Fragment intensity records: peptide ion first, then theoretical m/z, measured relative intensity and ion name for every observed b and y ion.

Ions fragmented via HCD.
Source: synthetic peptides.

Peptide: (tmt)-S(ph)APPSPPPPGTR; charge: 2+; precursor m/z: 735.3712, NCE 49
#1 175.119;10000 y1
#2 276.167;900 y2
#3 312.677;2200 y6^2
#4 333.188;1100 y3
#5 361.203;2300 y7^2
#6 397.169;7700 b1
#7 430.241;5098 y4
#8 468.206;900 b2
#9 527.294;7700 y5
#10 624.346;7402 y6
#11 721.399;8901 y7
#12 749.343;500 b5
#13 808.431;2300 y8
#14 905.484;3999 y9
#15 1002.537;3799 y10
#16 1073.574;1000 y11

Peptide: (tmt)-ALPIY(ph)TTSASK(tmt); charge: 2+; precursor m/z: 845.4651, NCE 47
#1 301.207;10000 b1
#2 376.276;900 y1
#3 414.291;3000 b2
#4 463.308;1100 y2
#5 511.344;300 b3
#6 534.345;600 y3
#7 621.377;600 y4
#8 624.428;300 b4
#9 722.425;300 y5
#10 823.472;300 y6

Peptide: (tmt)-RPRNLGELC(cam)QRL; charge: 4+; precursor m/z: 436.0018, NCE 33
#1 132.102;400 y1
#2 193.639;500 b1^2
#3 251.828;900 b4^3
#4 288.203;800 y2
#5 288.650;700 y4^2
#6 308.529;1300 b6^3
#7 320.216;200 b3^2
#8 345.192;200 y5^2
#9 351.544;10000 b7^3
#10 377.238;300 b4^2
#11 386.271;200 b1
#12 389.238;2000 b8^3
#13 416.262;4700 y3
#14 442.582;900 b9^3
#15 462.290;1600 b6^2
#16 485.268;800 b10^3
#17 526.812;9302 b7^2
#18 576.292;9199 y4
#19 583.354;1300 b8^2
#20 678.364;600 y11^2
#21 689.376;2100 y5
#22 875.440;300 y7

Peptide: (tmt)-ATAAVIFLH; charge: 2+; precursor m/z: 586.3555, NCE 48
#1 156.077;6802 y1
#2 269.161;400 y2
#3 301.207;1100 b1
#4 402.255;1100 b2
#5 473.292;3799 b3
#6 544.329;10000 b4
#7 643.398;6001 b5
#8 756.482;1000 b6

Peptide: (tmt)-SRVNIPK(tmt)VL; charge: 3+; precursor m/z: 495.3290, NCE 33
#1 132.102;300 y1
#2 231.170;1000 y2
#3 237.155;1200 b2^2
#4 343.244;2300 y4^2
#5 343.711;2600 b4^2
#6 400.253;1899 b5^2
#7 448.779;600 b6^2
#8 584.392;800 y8^2
#9 588.428;1300 y3
#10 627.408;600 b7^2
#11 685.481;10000 y4
#12 798.565;600 y5
#13 799.499;800 b5

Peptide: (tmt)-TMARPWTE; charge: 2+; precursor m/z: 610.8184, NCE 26
#1 148.060;1428 y1
#2 249.108;5000 y2
#3 331.218;2856 b1
#4 345.202;5713 b4^2
#5 462.258;2142 b2
#6 486.768;2142 b6^2
#7 532.240;6431 y4
#8 533.295;714 b3
#9 537.292;10000 b7^2
#10 689.397;5000 b4
#11 759.378;1428 y6
#12 890.419;3572 y7

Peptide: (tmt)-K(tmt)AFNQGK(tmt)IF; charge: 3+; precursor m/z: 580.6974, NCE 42
#1 294.218;3000 b1^2
#2 329.736;4299 b2^2
#3 403.270;3601 b3^2
#4 460.292;6602 b4^2
#5 524.321;7002 b5^2
#6 552.832;10000 b6^2
#7 587.428;3000 b1
#8 636.428;2300 y3
#9 658.465;1600 b2
#10 693.450;5400 y4
#11 821.508;1600 y5
#12 919.577;1801 b4
#13 935.551;1200 y6
#14 1047.635;900 b5
#15 1082.620;600 y7
#16 1104.657;1500 b6
#17 1153.657;700 y8

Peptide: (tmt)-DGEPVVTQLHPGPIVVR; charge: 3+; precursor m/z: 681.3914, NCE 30
#1 175.119;1200 y1
#2 274.187;100 y2
#3 292.200;200 y5^2
#4 345.197;500 b1
#5 369.237;700 y7^2
#6 373.256;100 y3
#7 437.767;1200 y8^2
#8 494.309;100 y9^2
#9 531.261;1600 b3
#10 558.338;100 y10^2
#11 583.393;400 y5
#12 608.862;400 y11^2
#13 628.314;200 b4
#14 640.414;900 y6
#15 653.354;2200 b10^2
#16 658.396;200 y12^2
#17 701.880;100 b11^2
#18 727.382;2800 b5
#19 730.391;200 b12^2
#20 737.467;10000 y7
#21 756.456;200 y14^2
#22 826.451;1500 b6
#23 835.459;200 b14^2
#24 849.489;200 y16^2
#25 874.526;1600 y8
#26 884.993;200 b15^2
#27 927.498;500 b7
#28 934.528;200 b16^2
#29 987.610;400 y9
#30 1055.557;1000 b8
#31 1115.668;200 y10
#32 1168.641;1300 b9
#33 1216.716;200 y11
#34 1305.700;100 b10

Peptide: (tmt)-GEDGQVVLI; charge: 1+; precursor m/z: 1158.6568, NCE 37
#1 245.186;100 y2
#2 287.192;900 b1
#3 416.234;1400 b2
#4 531.261;5898 b3
#5 588.283;2000 b4
#6 716.341;10000 b5
#7 815.410;5000 b6
#8 914.478;2400 b7
#9 1027.562;500 b8